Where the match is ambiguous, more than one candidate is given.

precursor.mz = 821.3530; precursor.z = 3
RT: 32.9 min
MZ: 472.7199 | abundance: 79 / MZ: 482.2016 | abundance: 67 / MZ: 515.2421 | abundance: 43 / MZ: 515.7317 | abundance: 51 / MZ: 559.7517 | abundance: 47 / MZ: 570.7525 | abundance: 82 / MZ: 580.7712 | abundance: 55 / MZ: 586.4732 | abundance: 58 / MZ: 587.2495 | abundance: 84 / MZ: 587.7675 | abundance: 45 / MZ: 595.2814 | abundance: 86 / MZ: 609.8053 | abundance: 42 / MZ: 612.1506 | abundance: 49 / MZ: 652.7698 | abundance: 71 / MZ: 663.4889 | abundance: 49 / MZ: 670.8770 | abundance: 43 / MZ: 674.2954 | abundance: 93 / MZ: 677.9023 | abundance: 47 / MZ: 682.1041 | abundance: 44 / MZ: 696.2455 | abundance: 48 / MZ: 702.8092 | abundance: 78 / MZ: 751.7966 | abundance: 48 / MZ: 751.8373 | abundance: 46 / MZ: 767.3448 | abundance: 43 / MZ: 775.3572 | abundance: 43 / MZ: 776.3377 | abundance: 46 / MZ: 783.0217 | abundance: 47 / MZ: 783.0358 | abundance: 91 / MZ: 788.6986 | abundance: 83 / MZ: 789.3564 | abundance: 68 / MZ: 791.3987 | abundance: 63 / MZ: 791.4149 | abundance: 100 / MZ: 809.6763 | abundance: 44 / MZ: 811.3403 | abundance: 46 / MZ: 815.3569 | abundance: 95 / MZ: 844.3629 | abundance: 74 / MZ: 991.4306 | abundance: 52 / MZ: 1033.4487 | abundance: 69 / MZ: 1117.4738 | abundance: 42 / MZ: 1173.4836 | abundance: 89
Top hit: SRWDETPASQMGGST[Phospho]PVLT[Phospho]PGK, probability 0.50; or SRWDETPASQMGGS[Phospho]TPVLT[Phospho]PGK, probability 0.30; or SRWDETPAS[Phospho]QMGGSTPVLT[Phospho]PGK, probability 0.05
Assignments for the first candidate:
precursor-H2O+++: 815.3569
b5: 674.2954
y11: 1173.4836
y5: 595.2814
y11++: 587.2495
precursor-H3PO4+++: 788.6986
b10-H2O++: 570.7525
y16++: 844.3629
y12++: 652.7698
y4: 482.2016
y7: 791.3987
b9++: 515.7317
y14-NH3++: 751.7966

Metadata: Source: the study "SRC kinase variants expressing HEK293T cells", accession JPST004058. Species sampled: Homo sapiens. The sample: strain: HEK293T; material: cell lysate; extract: TiO2 phosphopeptide enrichment. Protease used: trypsin.